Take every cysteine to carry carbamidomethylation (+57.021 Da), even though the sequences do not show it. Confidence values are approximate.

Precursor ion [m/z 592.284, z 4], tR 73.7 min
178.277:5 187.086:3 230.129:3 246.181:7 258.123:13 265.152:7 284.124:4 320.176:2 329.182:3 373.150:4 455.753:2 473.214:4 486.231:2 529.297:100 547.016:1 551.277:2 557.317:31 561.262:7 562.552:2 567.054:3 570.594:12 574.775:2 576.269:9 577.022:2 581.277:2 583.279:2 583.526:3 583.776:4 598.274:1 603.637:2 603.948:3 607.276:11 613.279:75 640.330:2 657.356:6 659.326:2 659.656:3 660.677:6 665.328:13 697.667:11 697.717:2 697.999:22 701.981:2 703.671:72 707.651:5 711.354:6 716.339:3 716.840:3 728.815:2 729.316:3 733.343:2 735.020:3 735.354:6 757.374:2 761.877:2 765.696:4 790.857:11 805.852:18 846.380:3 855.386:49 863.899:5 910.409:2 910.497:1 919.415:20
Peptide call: AWDWRETGTEHSPGVQPADVK
Reliability: near certain
Alternatives: none in contention
Chemical formula: C104H152N30O34 | Theoretical neutral mass: 2365.1087 Da | Cleavages seen: 10 of 20 | Taxon: Mus musculus | Order not fixed by the main ion series: W4-E6, G8-S12, P13-G14, P17-D19, V20-K21
Explained peaks: 230.129 is a2 | 246.181 is y2 | 258.123 is b2 | 265.152 is y5^2 | 284.124 is int(PAD) | 320.176 is y6-18^2 | 329.182 is y6^2 | 373.150 is b3 | 455.753 is y9^2 | 473.214 is b7^2 | 529.297 is y5 | 570.594 is b15^3 | 613.279 is b16^3 | 640.330 is y6-17 | 657.356 is y6 | 665.328 is y18^3 | 703.671 is y19^3 | 707.651 is b19^3 | 711.354 is y14^2 | 728.815 is b12^2 | 729.316 is b12^2 13C | 761.877 is y15^2 | 765.696 is y20^3 | 805.852 is b14^2 | 846.380 is b15-18^2 | 855.386 is b15^2 | 910.409 is b16-18^2 | 910.497 is y9 | 919.415 is b16^2

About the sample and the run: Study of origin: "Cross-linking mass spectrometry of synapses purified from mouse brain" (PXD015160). The sample is from Mus musculus. The sample: material: hippocampal synaptosomes; treatment: DSSO cross-linking. The proteins had been digested by trypsin. The instrument was LTQ Orbitrap, and the fragmentation method was CID.